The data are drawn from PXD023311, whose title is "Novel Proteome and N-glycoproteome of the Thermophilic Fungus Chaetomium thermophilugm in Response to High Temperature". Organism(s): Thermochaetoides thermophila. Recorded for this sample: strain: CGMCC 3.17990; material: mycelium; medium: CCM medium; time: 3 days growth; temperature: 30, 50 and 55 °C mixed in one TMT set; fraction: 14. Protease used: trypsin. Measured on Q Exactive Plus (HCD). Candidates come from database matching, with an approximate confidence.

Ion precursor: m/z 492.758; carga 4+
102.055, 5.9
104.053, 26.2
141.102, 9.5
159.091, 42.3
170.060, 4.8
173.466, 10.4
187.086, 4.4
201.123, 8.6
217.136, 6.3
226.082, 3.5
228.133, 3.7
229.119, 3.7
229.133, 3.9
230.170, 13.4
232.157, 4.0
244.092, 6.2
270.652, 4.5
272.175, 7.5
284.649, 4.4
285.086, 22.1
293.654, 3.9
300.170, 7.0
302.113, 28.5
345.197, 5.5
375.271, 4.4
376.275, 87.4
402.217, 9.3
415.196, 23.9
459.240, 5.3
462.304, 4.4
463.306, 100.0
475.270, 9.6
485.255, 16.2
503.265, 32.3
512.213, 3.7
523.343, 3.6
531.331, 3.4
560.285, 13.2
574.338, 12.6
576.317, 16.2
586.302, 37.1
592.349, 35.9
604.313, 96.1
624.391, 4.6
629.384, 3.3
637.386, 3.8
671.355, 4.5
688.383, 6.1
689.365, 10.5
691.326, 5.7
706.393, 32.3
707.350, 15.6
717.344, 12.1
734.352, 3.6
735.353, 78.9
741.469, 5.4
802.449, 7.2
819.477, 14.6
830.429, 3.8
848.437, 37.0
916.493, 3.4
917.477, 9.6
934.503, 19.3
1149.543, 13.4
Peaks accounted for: 376.275 -> y_1; 463.306 -> y_2; 232.157 -> y_2^2+; 592.349 -> y_3; 706.393 -> y_4; 819.477 -> y_5; 934.503 -> y_6; 345.197 -> b_1; 402.217 -> b_2; 503.265 -> b_3; 604.313 -> b_4; 735.353 -> b_5; 848.437 -> b_6; 1149.543 -> b_8; 574.338 -> y_3-H2O; 688.383 -> y_4-H2O; 689.365 -> y_4-NH3; 802.449 -> y_5-NH3; 916.493 -> y_6-H2O; 917.477 -> y_6-NH3; 459.240 -> y_6-NH3^2+; 485.255 -> b_3-H2O; 586.302 -> b_4-H2O; 717.344 -> b_5-H2O; 830.429 -> b_6-H2O; 475.270 -> a_3; 576.317 -> a_4; 201.123 -> DL-CO internal; 226.082 -> NE-H2O internal; 228.133 -> LN internal; 229.119 -> DL internal; 244.092 -> NE internal; 272.175 -> LW-CO internal; 300.170 -> LW internal; 302.113 -> WD internal; 415.196 -> LWD internal; 102.055 -> imm E; 104.053 -> imm M; 159.091 -> imm W; 230.170 -> tag ion
Peptide: [+229.1629]-DGTTMLWDLNESK[+229.1629]
P(correct): 0.99
Elemental formula: C80[13C]8H140N18[15N]2O28S; Calculated monoisotopic mass: 1967.0076 Da; Share of listed intensity explained: 85%; Bonds covered: 12 of 12; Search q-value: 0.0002; Neutral mass: 1967.003 Da; Order taken from the database: none